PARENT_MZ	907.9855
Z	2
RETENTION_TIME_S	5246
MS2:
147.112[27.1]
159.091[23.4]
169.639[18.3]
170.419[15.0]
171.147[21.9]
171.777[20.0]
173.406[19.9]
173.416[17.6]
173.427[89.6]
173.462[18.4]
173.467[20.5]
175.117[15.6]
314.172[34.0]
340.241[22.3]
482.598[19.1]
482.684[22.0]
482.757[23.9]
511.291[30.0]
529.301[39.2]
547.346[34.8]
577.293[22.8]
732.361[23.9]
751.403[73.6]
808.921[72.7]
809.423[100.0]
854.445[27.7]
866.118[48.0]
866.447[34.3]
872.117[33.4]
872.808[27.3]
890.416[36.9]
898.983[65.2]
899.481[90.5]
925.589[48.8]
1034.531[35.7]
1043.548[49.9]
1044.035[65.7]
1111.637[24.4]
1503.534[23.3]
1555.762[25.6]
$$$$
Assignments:
| m/z | ion |
|---|---|
| 809.423 | y14^2+ 13C |
| 899.481 | precursor-NH3^2+ |
| 751.403 | y13^2+ |
| 808.921 | y14^2+ |
| 898.983 | precursor-H2O^2+ |
| 925.589 | y8 |
| 547.346 | y5 |
| 314.172 | b3 |
| 147.112 | y1 |
| 1555.762 | b14 |
| 1111.637 | y10 |
| 171.147 | a2 |
Candidate peptides:
  VVDFNEADHKISLSIK (highly likely, 90%)
PTMs: none
Elemental formula: C81H131N21O26
Calculated monoisotopic mass: 1813.9574 Da
Neutral mass: 1813.956 Da

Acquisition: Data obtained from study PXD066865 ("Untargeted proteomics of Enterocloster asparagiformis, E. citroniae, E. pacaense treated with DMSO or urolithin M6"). Proteolytic enzyme: trypsin. Which instrument? Orbitrap Fusion.